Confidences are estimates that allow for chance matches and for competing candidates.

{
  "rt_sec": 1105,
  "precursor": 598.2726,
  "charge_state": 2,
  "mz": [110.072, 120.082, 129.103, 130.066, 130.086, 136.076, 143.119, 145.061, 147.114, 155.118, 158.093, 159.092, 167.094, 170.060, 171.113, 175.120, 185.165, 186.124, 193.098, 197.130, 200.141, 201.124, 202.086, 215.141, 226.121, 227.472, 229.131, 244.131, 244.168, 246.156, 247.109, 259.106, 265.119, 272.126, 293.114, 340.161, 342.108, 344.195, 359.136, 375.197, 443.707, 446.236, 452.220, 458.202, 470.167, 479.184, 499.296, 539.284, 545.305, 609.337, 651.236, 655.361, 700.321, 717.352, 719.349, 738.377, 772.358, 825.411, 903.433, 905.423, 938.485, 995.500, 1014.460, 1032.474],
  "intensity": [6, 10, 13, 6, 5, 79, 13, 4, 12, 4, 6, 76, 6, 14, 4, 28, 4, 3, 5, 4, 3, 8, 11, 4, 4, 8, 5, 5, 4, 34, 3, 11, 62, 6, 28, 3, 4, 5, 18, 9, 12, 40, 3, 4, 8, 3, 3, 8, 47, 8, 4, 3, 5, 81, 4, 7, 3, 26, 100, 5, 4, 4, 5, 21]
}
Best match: YEWD[Carbamidomethyl]VAEAR
Match confidence: 90%
PTMs: carbamidomethylation on D4
Chemical formula: C53H74N14O18
Calculated monoisotopic mass: 1194.5306 Da
Error: +0.1 ppm
Bond coverage: 8 of 8
Source protein: Elongation factor 2 (EEF2, P13639)
Observed mass: 1194.531 Da
Explained peaks: y1+ +R = 175.120, y2+ +A = 246.156, y3+ +E = 375.197, y4+ +A = 446.236, y5+ +V = 545.305, y6+ +D[Carbamidomethyl] = 717.352, y7+ +W = 903.433, y7++ = 452.220, y8+ +E = 1032.474, b2+ +YE = 293.114, b4+ +WD[Carbamidomethyl] = 651.236, y1-NH3+ = 158.093, y2-NH3+ = 229.131, y6-NH3+ = 700.321, y7-NH3++ = 443.707, y8-H2O+ = 1014.460, a2+ = 265.119, internal VA-CO = 143.119, internal VA = 171.113, internal D[Carbamidomethyl]V-CO = 244.131, internal D[Carbamidomethyl]V = 272.126, internal WD[Carbamidomethyl] = 359.136, internal WD[Carbamidomethyl]V = 458.202, imm. Y = 136.076, imm. W = 159.092

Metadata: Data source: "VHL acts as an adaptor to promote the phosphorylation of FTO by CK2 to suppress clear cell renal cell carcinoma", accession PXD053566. Organism(s): Homo sapiens. The proteins underwent trypsin digestion. Spectra were recorded on Q Exactive HF using HCD fragmentation.